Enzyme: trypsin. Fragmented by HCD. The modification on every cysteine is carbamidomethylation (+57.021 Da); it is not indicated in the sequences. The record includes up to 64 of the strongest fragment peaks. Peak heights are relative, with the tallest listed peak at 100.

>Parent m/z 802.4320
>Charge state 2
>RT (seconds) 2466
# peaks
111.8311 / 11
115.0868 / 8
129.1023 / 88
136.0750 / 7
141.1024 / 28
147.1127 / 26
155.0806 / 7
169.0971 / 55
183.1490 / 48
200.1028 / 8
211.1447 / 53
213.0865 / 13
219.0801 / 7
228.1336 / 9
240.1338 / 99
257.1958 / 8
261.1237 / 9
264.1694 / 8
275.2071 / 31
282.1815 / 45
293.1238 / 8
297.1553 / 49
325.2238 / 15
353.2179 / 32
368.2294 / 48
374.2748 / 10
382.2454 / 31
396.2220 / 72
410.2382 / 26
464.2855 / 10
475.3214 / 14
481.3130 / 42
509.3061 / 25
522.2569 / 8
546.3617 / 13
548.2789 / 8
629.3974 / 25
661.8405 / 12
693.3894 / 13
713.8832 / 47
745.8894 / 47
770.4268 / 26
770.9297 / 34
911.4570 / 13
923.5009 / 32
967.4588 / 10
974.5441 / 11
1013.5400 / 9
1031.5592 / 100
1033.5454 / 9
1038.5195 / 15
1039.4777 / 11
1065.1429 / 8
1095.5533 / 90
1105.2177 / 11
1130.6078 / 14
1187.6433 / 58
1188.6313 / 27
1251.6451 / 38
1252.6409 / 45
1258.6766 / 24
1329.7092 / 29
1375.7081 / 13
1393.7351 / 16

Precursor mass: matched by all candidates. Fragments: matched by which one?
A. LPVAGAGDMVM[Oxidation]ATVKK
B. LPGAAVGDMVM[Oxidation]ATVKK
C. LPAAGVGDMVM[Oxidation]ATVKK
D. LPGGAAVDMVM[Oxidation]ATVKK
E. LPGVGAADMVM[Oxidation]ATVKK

Answer: C

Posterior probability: 95%
Explained peaks: y1-H2O+ at 129.1023; y1+ at 147.1127; a2+ at 183.1490; int(AAG) at 200.1028; b2+ at 211.1447; int(AGV) at 228.1336; int(PAA) at 240.1338; y2-H2O+ at 257.1958; b3-H2O+ at 264.1694; y2+ at 275.2071; b3+ at 282.1815; int(PAAG) at 297.1553; a4+ at 325.2238; b4+ at 353.2179; y3+ at 374.2748; a5+ at 382.2454; int(PAAGV) at 396.2220; b5+ at 410.2382; y4+ at 475.3214; a6+ at 481.3130; b6+ at 509.3061; y5+ at 546.3617; y10++ at 548.2789; y6-CH4SO+ at 629.3974; y13++ at 661.8405; y6+ at 693.3894; y15-CH4SO++ at 713.8832; y15++ at 745.8894; p-CH4SO++ at 770.4268; p-CH4SO++ isotope at 770.9297; b10+ at 911.4570; y8+ at 923.5009; y10-CH4SO+ at 1031.5592; y9+ at 1038.5195; y10+ at 1095.5533; y12-CH4SO+ at 1187.6433; y12+ at 1251.6451; y12+ isotope at 1252.6409; y13-CH4SO+ at 1258.6766; y14-CH4SO+ at 1329.7092; y14-H2O+ at 1375.7081; y14+ at 1393.7351